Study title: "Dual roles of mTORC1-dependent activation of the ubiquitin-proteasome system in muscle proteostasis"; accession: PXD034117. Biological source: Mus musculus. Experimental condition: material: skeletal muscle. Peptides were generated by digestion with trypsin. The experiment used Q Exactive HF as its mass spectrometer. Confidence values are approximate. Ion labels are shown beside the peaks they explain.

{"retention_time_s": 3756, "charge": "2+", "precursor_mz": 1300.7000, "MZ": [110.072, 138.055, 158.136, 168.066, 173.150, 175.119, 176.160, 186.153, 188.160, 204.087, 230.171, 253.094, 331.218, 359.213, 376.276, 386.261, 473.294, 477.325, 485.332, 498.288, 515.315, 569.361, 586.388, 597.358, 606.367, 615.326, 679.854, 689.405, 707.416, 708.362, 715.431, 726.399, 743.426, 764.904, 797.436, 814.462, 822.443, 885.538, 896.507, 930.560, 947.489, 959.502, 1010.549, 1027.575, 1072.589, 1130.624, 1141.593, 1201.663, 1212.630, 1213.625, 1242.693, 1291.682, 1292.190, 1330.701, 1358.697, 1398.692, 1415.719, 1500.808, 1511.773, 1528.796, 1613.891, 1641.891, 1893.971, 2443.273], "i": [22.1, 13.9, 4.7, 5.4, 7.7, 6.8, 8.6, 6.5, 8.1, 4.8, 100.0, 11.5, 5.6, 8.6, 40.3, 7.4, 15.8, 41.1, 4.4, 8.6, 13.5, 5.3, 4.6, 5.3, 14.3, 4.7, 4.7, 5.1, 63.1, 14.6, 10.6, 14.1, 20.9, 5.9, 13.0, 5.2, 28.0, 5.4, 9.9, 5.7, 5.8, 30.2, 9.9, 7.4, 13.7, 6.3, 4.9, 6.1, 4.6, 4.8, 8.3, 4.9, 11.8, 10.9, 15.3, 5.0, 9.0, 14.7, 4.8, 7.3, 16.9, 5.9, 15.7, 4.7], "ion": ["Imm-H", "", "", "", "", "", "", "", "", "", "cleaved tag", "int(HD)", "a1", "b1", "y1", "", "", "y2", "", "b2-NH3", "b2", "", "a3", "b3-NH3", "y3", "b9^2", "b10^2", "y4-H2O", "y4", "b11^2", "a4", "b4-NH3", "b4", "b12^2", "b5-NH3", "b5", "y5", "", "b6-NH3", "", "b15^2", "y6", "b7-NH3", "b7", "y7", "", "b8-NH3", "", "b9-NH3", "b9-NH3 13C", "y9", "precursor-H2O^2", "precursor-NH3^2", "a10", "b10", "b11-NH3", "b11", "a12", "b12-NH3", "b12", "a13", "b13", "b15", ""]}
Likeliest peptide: [+229.1629]-ERVEAVNMAEGIIHDTETK[+229.1629]
Confidence: 99%
Chemical formula: C105[13C]8H188N28[15N]2O37S | Calculated mass: 2599.3681 Da | Explained intensity: 84% | Bonds covered: 15 of 18 | Measured neutral mass: 2599.385 Da